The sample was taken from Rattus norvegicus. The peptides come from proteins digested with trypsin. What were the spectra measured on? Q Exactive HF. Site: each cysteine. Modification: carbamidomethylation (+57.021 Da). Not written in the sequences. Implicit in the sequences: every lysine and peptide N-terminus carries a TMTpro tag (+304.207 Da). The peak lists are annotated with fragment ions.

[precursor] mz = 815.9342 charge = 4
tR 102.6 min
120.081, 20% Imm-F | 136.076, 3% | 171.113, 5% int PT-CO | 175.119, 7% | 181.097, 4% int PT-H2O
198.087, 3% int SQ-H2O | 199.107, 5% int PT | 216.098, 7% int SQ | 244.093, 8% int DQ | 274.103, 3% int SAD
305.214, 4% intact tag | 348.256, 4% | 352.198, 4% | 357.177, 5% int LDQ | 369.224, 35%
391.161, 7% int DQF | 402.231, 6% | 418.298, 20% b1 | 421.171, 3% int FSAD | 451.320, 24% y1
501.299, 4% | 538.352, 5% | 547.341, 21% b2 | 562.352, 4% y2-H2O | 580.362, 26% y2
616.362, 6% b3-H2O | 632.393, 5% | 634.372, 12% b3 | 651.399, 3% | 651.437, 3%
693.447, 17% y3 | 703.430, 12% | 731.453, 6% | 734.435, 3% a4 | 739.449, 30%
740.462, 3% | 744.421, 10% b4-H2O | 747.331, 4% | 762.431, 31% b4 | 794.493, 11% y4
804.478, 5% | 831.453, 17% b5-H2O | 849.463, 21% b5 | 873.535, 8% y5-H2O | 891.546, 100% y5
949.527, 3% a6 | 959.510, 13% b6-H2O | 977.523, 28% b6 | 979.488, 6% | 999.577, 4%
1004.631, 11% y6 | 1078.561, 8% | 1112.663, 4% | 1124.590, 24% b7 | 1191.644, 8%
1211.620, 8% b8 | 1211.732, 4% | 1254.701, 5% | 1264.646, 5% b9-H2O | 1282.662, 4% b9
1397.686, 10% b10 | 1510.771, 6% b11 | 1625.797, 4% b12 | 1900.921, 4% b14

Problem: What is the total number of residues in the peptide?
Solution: 23 amino acid residues.

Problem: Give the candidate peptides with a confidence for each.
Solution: LESQSQFSADLDQFDQLLPTLEK (0.99)